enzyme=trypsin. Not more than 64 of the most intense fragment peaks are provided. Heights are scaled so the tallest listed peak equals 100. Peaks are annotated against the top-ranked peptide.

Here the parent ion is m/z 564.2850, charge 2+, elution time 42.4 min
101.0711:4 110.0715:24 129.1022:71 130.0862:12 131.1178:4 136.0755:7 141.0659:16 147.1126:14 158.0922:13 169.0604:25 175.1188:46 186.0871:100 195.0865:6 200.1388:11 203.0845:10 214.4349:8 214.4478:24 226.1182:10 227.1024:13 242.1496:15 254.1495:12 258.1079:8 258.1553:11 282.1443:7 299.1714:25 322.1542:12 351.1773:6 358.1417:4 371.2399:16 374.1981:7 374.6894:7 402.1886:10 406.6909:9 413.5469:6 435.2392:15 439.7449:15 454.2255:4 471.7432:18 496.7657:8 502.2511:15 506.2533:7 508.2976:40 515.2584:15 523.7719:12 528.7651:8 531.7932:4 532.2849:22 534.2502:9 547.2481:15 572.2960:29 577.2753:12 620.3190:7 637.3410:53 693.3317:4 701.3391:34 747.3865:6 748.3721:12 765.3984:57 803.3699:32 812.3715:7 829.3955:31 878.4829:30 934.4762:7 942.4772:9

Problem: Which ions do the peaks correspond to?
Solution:
* 175.1188 = y1 +R
* 322.1542 = y2 +M[Oxidation]
* 435.2392 = y3 +L
* 572.2960 = y4 +H
* 701.3391 = y5 +E
* 351.1773 = y5^2
* 829.3955 = y6 +Q
* 942.4772 = y7 +L
* 471.7432 = y7^2
* 528.7651 = y8^2 +N
* 186.0871 = b2 +AN
* 299.1714 = b3 +L
* 693.3317 = b6 +QEH
* 258.1553 = y2-64
* 371.2399 = y3-64
* 508.2976 = y4-64
* 637.3410 = y5-64
* 765.3984 = y6-64
* 812.3715 = y6-17
* 406.6909 = y6-17^2
* 878.4829 = y7-64
* 439.7449 = y7-64^2
* 496.7657 = y8-64^2
* 169.0604 = b2-17
* 282.1443 = b3-17
* 158.0922 = a2
* 532.2849 = precursor-64^2
* 101.0711 = imm(Q)
* 110.0715 = imm(H)

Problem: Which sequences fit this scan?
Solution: ANLQEHLM[Oxidation]R (99%)

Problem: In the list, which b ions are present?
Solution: b2, b3 and b6.

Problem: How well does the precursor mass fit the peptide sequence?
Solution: Against the calculated m/z of 564.2849, the error is +0.1 ppm.